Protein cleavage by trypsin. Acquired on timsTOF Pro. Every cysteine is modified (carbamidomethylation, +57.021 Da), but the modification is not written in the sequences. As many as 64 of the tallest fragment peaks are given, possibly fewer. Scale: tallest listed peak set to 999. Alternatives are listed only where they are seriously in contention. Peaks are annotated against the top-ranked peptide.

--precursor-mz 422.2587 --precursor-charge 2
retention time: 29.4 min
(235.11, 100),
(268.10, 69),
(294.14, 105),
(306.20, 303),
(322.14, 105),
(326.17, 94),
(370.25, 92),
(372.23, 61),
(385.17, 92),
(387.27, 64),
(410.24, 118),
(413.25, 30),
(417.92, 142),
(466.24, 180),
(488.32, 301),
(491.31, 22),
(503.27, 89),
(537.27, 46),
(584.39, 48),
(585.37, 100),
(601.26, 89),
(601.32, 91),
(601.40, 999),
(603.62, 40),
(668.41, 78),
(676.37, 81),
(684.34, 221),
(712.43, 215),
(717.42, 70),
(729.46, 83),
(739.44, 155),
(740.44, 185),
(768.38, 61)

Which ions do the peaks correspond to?
y3 +VLR = 387.27, y4 +T = 488.32, y5 +I = 601.40, y6 +Q = 729.46, y3-NH3 = 370.25, y5-NH3 = 584.39, y6-NH3 = 712.43, parent-H2O^2 = 413.25

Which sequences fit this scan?
NQITVLR (98%)

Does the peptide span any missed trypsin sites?
Count: 0.